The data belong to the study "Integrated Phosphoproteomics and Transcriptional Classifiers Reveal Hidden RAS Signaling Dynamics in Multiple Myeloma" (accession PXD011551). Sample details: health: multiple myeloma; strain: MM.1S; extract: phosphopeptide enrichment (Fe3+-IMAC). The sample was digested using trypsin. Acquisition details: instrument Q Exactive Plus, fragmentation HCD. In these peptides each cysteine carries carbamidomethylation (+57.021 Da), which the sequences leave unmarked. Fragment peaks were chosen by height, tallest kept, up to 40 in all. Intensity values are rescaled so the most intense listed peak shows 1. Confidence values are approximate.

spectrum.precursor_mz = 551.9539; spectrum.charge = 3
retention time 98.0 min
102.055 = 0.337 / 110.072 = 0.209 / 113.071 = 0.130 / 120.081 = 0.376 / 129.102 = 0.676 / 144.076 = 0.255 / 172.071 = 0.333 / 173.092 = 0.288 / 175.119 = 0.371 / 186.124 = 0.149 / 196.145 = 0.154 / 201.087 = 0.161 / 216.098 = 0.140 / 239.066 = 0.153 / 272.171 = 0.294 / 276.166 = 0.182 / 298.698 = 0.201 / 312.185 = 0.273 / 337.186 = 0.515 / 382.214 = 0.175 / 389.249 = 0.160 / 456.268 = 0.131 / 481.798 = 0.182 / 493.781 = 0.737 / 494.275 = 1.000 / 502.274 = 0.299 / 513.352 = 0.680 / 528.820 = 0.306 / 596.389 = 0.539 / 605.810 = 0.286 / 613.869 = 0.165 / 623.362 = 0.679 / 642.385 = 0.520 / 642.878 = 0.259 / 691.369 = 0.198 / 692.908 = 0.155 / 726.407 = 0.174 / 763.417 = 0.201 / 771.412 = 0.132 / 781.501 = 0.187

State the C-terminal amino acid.
K (lysine).

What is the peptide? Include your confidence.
{"NGTGGLFQGKT[Phospho]PLRK": "99%"}

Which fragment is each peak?
y(4)+ = 513.352; y(12)++ = 691.369; b(2)+ = 172.071; y(1)-H2O+ = 129.102; y(5)-H3PO4+ = 596.389; y(5)-H3PO4++ = 298.698; y(7)-H3PO4+ = 781.501; y(9)-H3PO4++ = 528.820; y(11)-H3PO4++ = 613.869; y(12)-H3PO4++ = 642.385; y(13)-H3PO4++ = 692.908; a(2)+ = 144.076; int. GTG = 216.098; Imm-F = 120.081

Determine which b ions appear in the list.
b2.

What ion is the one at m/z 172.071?
The peak at m/z 172.071 is b(2)+: the first 2 residues (NG), charge 1+.

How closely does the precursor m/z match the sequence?
The theoretical value, m/z 551.9539, yields a relative error of -0.1 ppm.

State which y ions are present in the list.
y4 and y12.